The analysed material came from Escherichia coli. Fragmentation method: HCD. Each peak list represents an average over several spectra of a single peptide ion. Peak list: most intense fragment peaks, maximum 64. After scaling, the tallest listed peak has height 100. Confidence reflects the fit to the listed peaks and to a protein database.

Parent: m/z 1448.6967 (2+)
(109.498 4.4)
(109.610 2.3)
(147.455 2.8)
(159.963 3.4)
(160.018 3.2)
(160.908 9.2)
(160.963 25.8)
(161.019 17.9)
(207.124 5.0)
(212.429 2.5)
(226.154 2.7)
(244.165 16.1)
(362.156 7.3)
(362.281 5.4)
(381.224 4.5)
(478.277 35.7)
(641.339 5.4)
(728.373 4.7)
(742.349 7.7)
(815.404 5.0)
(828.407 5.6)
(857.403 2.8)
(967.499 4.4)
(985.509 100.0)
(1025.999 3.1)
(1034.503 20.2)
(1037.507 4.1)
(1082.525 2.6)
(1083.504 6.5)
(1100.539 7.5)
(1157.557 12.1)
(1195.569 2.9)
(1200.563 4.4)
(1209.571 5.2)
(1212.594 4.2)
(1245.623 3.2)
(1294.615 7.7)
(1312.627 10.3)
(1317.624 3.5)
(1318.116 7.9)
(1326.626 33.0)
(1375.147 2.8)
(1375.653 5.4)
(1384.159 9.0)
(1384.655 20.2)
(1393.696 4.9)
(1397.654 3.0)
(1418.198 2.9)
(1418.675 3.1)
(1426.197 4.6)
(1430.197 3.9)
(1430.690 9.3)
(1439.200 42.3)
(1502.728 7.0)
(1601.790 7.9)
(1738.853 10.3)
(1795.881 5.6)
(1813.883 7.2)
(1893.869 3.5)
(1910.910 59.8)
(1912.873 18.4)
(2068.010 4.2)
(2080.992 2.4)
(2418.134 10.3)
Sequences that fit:
- LTQEQLDN(+0.98)FRQEVHGN(+0.98)GLSSYPHPK: moderate
- LTQ(+0.98)EQLDNFRQEVHGN(+0.98)GLSSYPHPK: very low
Source protein: Pyruvate dehydrogenase E1 component (aceE, P0AFG8)
Interpreted peaks (first sequence): y2-H2O at 226.154, y2 at 244.165, y3 at 381.224, y4 at 478.277, y5 at 641.339, y6 at 728.373, y7 at 815.404, b7 at 828.407, y9-H2O at 967.499, y9 at 985.509, y10-H2O at 1082.525, y10-NH3 at 1083.504, y10 at 1100.539, y11 at 1157.557, y12 at 1294.615, b23-H2O 2+ at 1318.116, b24 2+ at 1375.653, y13 at 1393.696, b16-H2O at 1893.869